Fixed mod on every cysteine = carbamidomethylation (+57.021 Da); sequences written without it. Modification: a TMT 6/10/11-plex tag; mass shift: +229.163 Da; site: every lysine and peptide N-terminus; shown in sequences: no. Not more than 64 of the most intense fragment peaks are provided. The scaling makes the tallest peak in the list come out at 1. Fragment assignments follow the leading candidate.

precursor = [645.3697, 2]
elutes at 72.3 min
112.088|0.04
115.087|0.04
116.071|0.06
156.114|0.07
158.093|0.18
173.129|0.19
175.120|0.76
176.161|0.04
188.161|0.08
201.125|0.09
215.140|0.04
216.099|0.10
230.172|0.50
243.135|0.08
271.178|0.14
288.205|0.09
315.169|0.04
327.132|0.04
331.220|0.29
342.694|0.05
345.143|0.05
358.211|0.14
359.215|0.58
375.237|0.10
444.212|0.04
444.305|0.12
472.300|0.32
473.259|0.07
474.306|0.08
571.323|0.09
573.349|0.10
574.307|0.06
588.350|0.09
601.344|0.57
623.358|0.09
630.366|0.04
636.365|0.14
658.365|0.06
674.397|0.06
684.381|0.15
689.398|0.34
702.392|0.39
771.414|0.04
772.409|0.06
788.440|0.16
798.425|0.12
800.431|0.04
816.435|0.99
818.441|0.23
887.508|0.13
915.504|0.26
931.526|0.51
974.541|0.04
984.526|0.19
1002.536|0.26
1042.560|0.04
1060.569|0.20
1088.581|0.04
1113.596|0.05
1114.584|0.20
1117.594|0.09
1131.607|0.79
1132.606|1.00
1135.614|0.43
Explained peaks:
175.120 → y1+ +R
288.205 → y2+ +L
375.237 → y3+ +S
474.306 → y4+ +V
588.350 → y5+ +N
689.398 → y6+ +T
818.441 → y7+ +E
931.526 → y8+ +I
359.215 → b1+ +E
472.300 → b2+ +I
601.344 → b3+ +E
702.392 → b4+ +T
816.435 → b5+ +N
915.504 → b6+ +V
1002.536 → b7+ +S
158.093 → y1-NH3+
271.178 → y2-NH3+
358.211 → y3-NH3+
571.323 → y5-NH3+
800.431 → y7-H2O+
684.381 → b4-H2O+
798.425 → b5-H2O+
984.526 → b7-H2O+
331.220 → a1+
444.305 → a2+
573.349 → a3+
674.397 → a4+
788.440 → a5+
887.508 → a6+
974.541 → a7+
636.365 → parent-H2O++
173.129 → internal SL-CO
201.125 → internal SL
215.140 → internal IE-CO
216.099 → internal TN
243.135 → internal IE
315.169 → internal TNV
327.132 → internal ETN-H2O
345.143 → internal ETN
444.212 → internal ETNV
112.088 → Imm-R-NH3
230.172 → intact tag
Best match: EIETNVSLR
Chance of being right: 99%
PTMs: only the fixed ones
Molecular formula: C52[13C]4H97N14[15N]O19
Calculated monoisotopic mass: 1288.7190 Da
Precursor mass error: +4.6 ppm
Share of listed intensity explained: 71%
Protein match: Large ribosomal subunit assembly factor BipA (bipA, B8FWE0)
Location: 339-347
Organism: Desulfitobacterium hafniense
Order not fixed by the main ion series: none

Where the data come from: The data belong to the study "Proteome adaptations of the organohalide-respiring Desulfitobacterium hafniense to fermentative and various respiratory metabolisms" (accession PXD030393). The specimen is from Desulfitobacterium hafniense DCB-2. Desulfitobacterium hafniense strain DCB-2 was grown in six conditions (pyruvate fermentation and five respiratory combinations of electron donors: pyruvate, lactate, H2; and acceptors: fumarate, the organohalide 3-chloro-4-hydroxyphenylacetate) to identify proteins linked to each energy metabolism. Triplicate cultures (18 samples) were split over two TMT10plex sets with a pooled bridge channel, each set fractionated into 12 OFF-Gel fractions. Conditions of this sample: strain: DCB-2; material: cells; extract: OFF-Gel peptide fraction; fraction: 02. Digestion protease: trypsin. The instrument in this experiment was Orbitrap Fusion Lumos; ions were fragmented by HCD.